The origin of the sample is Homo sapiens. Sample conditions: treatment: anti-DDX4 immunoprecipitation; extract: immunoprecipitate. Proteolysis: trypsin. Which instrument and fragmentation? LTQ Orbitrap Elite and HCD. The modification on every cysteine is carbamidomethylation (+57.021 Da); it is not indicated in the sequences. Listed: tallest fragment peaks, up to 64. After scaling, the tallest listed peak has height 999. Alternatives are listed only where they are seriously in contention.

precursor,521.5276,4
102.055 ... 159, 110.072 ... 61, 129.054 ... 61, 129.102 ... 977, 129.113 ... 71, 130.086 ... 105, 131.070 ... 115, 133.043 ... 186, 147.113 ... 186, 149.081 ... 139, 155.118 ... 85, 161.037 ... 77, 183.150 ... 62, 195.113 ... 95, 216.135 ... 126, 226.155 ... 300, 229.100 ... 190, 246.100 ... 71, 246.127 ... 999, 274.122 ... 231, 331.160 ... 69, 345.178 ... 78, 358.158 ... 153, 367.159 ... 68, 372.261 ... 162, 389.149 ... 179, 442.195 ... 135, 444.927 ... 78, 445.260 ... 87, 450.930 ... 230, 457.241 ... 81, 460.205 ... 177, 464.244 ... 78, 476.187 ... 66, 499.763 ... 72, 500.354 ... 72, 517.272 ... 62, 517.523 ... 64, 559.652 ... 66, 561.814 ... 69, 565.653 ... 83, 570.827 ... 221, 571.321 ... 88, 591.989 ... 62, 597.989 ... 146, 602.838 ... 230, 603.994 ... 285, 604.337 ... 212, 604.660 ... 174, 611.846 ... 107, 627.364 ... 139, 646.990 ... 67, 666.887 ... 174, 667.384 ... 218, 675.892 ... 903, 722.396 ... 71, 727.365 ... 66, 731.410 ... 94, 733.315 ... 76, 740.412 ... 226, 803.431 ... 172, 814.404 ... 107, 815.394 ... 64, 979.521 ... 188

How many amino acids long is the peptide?
Its length is 17 residues.

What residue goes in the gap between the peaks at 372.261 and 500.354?
Gap 128.093: lysine (K), residue mass 128.095.

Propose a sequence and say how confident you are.
CIDSKEPIERPEEKPKK
Assignment confidence: 99%

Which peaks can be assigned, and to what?
102.055 E immonium; 129.102 y1-H2O; 129.113 R immonium; 130.086 y1-NH3; 133.043 a1; 147.113 y1; 216.135 int(SK); 226.155 int(KP); 246.127 a2; 274.122 b2; 331.160 int(DSK); 345.178 int(SKE); 358.158 b6-H2O 2+; 367.159 b6 2+; 372.261 y3; 389.149 b3; 450.930 y11 3+; 460.205 int(DSKE); 500.354 y4; 517.272 prec-NH3 4+; 517.523 prec-NH3 4+ M+1; 561.814 y9-H2O 2+; 565.653 y14 3+; 570.827 y9 2+; 603.994 y15 3+; 627.364 y10 2+; 666.887 y11-H2O 2+; 667.384 y11-NH3 2+; 675.892 y11 2+; 731.410 y12-H2O 2+; 733.315 b6; 740.412 y12 2+

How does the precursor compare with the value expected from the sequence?
The calculated value is m/z 521.5268, and the resulting error is +1.6 ppm.

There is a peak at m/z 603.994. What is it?
The peak at m/z 603.994 is y15 3+: the last 15 residues (DSKEPIERPEEKPKK), charge 3+.

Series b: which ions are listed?
b2, b3 and b6.

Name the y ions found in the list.
y1, y3, y4, y9, y10, y11, y12, y14 and y15.